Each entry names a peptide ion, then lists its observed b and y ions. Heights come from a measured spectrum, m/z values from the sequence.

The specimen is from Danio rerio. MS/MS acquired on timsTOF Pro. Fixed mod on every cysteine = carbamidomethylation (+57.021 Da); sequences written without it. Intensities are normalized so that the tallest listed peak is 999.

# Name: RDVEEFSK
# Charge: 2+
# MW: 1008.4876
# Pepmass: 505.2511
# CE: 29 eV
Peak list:
234.145 56 (y2)
272.135 210 (b2)
371.204 210 (b3)
381.213 200 (y3)
500.246 266 (b4)
510.256 123 (y4)
629.289 999 (b5)
639.298 138 (y5)
738.367 46 (y6)
776.357 415 (b6)
853.394 169 (y7)
863.389 328 (b7)

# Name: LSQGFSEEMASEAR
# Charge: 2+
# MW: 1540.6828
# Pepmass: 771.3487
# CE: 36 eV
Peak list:
201.123 89 (b2)
246.156 504 (y2)
375.199 366 (y3)
386.203 801 (b4)
462.231 435 (y4)
533.268 218 (y5)
533.272 999 (b5)
620.304 514 (b6)
664.308 663 (y6)
749.346 109 (b7)
793.351 257 (y7)
878.389 188 (b8)
922.393 119 (y8)
1009.425 336 (y9)
1009.430 247 (b9)
1156.494 277 (y10)
1213.515 208 (y11)

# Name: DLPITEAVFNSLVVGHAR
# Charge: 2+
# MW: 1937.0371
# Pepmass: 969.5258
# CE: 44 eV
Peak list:
326.171 835 (b3)
439.255 573 (b4)
440.236 344 (y4)
539.305 164 (y5)
540.303 213 (b5)
638.373 999 (y6)
751.457 164 (y7)
838.489 639 (y8)
839.451 344 (b8)
952.532 197 (y9)
1099.601 704 (y10)

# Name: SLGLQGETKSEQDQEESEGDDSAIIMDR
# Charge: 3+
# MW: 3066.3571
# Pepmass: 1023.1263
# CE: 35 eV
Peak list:
290.146 584 (y2)
371.229 688 (b4)
421.186 675 (y3)
499.287 454 (b5)
534.270 636 (y4)
556.309 117 (b6)
611.274 739 (y11(2+))
647.354 571 (y5)
654.790 636 (y12(2+))
685.352 532 (b7)
718.392 441 (y6)
751.360 999 (b14(2+))
786.399 143 (b8)
805.424 402 (y7)
815.881 350 (b15(2+))
847.862 363 (y15(2+))
880.403 467 (b16(2+))
914.494 298 (b9)
920.451 376 (y8)
923.919 610 (b17(2+))
969.405 726 (y17(2+))
988.440 363 (b18(2+))
1016.951 441 (b19(2+))
1035.478 130 (y9)
1074.464 350 (b20(2+))
1077.442 739 (y19(2+))
1092.499 765 (y10)
1130.569 156 (b11)
1131.978 506 (b21(2+))
1267.554 234 (b24(2+))
1285.046 130 (y23(2+))
1308.574 441 (y12)
1389.617 363 (b26(2+))
1434.128 571 (y26(2+))

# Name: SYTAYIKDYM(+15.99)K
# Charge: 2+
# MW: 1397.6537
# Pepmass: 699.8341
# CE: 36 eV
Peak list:
251.103 338 (b2)
352.150 677 (b3)
457.212 338 (y3)
572.238 628 (y4)
586.251 145 (b5)
700.333 999 (y5)
813.417 403 (y6)
827.430 145 (b7)
942.457 580 (b8)
976.481 145 (y7)
1047.518 145 (y8)
1105.520 210 (b9)